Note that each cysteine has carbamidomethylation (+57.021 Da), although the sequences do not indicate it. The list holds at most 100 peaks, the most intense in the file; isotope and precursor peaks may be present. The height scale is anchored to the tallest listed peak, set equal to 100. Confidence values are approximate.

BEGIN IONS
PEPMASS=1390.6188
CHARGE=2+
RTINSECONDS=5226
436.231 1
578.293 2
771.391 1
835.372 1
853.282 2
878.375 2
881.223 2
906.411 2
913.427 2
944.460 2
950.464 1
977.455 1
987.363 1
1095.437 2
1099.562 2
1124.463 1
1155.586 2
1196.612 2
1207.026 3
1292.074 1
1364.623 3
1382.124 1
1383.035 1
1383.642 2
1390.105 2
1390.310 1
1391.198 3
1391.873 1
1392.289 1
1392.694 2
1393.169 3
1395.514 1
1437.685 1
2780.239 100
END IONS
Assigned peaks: 436.231 y(4) | 878.375 b(8) | 977.455 b(9) | 1364.623 b(12) | 1382.124 p-NH3^2 | 2780.239 p
First choice: AQYITDGEVCVQAFLVCCTEMASK (weak, 60%)

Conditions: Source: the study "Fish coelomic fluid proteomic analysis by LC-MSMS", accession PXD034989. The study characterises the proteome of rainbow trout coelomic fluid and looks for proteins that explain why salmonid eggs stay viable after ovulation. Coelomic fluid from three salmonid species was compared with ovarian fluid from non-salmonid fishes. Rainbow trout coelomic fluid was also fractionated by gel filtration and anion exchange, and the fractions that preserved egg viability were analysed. Digest: trypsin. The mass spectrometer used for acquisition was timsTOF Pro.